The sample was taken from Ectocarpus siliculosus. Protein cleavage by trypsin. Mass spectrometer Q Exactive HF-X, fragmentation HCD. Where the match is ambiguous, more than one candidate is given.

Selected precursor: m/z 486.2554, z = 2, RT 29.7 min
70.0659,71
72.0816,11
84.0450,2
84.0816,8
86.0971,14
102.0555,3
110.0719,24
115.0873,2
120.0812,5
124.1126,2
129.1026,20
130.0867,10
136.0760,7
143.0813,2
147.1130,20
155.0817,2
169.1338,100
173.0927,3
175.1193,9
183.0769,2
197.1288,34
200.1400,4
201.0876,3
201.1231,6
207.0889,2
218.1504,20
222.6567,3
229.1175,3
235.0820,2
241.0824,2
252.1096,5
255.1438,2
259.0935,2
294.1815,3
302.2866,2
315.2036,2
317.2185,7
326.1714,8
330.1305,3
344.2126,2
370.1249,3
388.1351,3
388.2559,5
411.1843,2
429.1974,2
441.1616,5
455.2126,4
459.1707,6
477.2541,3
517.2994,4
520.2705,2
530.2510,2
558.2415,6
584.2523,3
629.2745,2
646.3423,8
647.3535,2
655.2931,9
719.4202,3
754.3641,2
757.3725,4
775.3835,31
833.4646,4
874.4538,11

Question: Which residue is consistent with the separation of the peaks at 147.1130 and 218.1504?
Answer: The distance between the peaks is 71.0374, which fits the residue mass of alanine (A), 71.0371.

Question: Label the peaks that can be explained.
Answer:
  147.1130 y1
  218.1504 y2
  317.2185 y3
  388.2559 y4
  517.2994 y5
  646.3423 y6
  775.3835 y7
  874.4538 y8
  197.1288 b2
  326.1714 b3
  455.2126 b4
  584.2523 b5
  655.2931 b6
  754.3641 b7
  129.1026 y1-H2O
  130.0867 y1-NH3
  200.1400 y2-H2O
  201.1231 y2-NH3
  757.3725 y7-H2O
  169.1338 a2
  477.2541 p-H2O++
  173.0927 int. EA-CO
  183.0769 int. EA-H2O
  201.0876 int. EA
  229.1175 int. VE
  241.0824 int. EE-H2O
  259.0935 int. EE
  330.1305 int. EEA
  370.1249 int. EEE-H2O
  388.1351 int. EEE
  429.1974 int. EEAV
  459.1707 int. EEEA
  70.0659 imm. P
  72.0816 imm. V
  84.0450 imm. E-H2O
  84.0816 imm. K-NH3
  102.0555 imm. E

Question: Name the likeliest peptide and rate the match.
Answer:
* PVEEEAVAK 99%

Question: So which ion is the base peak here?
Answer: The ion a2 gives the peak at m/z 169.1338; it corresponds to the first 2 residues (PV), charge 1+, minus CO.